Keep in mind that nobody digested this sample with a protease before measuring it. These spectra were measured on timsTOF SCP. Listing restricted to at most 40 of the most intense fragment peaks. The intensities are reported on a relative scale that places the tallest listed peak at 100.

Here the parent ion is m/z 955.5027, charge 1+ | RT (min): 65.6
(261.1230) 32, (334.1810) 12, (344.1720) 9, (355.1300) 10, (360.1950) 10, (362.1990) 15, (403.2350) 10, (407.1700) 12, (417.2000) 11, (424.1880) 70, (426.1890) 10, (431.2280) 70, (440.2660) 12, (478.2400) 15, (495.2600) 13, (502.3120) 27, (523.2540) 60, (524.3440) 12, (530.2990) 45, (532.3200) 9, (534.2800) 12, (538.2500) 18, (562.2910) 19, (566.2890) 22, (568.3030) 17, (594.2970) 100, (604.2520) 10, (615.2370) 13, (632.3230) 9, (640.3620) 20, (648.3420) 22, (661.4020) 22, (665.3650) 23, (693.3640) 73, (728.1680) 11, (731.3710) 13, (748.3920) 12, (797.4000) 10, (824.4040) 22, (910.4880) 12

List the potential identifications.
YPYVAVML
Conf.: 99%

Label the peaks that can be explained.
y5 (532.3200), b2 (261.1230), b3 (424.1880), b4 (523.2540), b5 (594.2970), b6 (693.3640), b7 (824.4040), a4 (495.2600), a6 (665.3650), int YVA (334.1810), int PYV (360.1950), int PYVA (431.2280), int PYVAV (530.2990)

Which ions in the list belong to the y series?
y5.